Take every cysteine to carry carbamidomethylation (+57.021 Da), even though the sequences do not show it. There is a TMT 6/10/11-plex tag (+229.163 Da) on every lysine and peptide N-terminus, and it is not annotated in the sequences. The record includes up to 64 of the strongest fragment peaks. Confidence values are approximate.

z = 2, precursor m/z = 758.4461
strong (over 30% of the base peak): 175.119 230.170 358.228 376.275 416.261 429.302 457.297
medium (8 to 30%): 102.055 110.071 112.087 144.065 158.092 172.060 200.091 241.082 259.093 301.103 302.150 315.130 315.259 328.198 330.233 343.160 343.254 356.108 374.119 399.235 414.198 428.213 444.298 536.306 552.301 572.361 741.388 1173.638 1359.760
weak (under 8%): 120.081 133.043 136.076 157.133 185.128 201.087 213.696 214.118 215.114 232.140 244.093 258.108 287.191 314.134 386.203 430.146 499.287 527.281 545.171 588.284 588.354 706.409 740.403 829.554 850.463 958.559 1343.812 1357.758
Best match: ITQLCLAAIQR, 99%
Elemental formula: C63[13C]4H119N18[15N]O18S; Calculated monoisotopic mass: 1514.8806 Da; Error: -1.9 ppm; Backbone bonds with an ion: 6 of 10; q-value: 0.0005; Residues whose order the peaks leave open: L4-L6, I9-Q10
Peak labels: 175.119 is y1, 416.261 is y3, 1173.638 is y10, 343.254 is b1, 444.298 is b2, 572.361 is b3, 958.559 is b6, 158.092 is y1-NH3, 399.235 is y3-NH3, 315.259 is a1, 112.087 is imm(R-NH3), 133.043 is imm(C(cam)), 230.170 is intact tag

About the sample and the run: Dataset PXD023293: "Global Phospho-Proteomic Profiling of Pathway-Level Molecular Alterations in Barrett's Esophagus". Taxonomy: Homo sapiens. Recorded for this sample: material: esophageal biopsy; multiplexed: Barrett's esophagus, paired adjacent normal and non-Barrett's control biopsies. Digested with trypsin. Data were collected on Q Exactive HF-X. Fragments with a clear isotope pattern were recalculated as singly charged ions.